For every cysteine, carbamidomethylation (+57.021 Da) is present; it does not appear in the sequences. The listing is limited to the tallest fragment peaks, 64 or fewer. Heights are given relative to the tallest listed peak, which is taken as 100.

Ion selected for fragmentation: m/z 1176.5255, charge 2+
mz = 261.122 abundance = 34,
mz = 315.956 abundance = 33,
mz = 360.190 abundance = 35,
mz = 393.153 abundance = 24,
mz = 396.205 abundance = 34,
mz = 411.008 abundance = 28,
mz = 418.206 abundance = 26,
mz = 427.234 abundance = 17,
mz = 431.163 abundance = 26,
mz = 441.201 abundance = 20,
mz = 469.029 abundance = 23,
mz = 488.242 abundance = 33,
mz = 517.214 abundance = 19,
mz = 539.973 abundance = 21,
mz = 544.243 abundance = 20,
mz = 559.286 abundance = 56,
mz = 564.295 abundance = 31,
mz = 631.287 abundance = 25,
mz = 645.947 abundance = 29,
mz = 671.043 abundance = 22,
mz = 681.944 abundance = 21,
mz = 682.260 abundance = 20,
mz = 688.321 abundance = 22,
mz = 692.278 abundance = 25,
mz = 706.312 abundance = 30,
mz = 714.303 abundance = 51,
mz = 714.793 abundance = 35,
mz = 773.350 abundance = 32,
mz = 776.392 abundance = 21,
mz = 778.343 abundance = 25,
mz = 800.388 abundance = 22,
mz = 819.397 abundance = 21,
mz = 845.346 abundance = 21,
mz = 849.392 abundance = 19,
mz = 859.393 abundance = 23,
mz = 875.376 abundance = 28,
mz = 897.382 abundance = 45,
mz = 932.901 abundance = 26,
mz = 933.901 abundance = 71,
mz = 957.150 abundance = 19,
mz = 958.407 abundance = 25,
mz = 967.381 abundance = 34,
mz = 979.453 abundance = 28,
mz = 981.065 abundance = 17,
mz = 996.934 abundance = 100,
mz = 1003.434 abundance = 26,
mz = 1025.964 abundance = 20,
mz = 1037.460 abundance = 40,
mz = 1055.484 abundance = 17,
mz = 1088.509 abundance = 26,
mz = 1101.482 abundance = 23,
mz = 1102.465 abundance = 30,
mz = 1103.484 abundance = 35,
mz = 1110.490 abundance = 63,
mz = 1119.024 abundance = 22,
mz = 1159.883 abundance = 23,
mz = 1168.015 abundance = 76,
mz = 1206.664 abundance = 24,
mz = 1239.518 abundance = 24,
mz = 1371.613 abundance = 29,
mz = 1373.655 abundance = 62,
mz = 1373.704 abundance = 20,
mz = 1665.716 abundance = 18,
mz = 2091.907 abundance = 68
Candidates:
1. FDELMAAANEEKEDAEAQVQN, 0.90
Mods: none
Share of listed intensity explained: 37%
Bonds covered: 9 of 20
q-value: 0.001
Residues the ladder does not order: F1-A7, N9-K12, E13-A15
What each peak is: 261.122 [y(2)]; 360.190 [y(3)]; 427.234 [int(AQVQ)]; 488.242 [y(4)]; 559.286 [y(5)]; 688.321 [y(6)]; 778.343 [b(7)]; 849.392 [b(8)]; 897.382 [b(16)^2]; 932.901 [b(17)^2]; 996.934 [b(18)^2]; 1003.434 [y(9)]; 1037.460 [b(19)-H2O^2]; 1101.482 [b(20)-H2O^2]; 1110.490 [b(20)^2]; 1168.015 [parent-NH3^2]; 1371.613 [y(12)-H2O]; 2091.907 [b(19)]

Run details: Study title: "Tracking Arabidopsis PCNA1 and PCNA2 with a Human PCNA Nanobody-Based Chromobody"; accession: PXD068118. Biological source: Arabidopsis thaliana. Cleavage enzyme: trypsin. Data were collected on timsTOF Pro 2.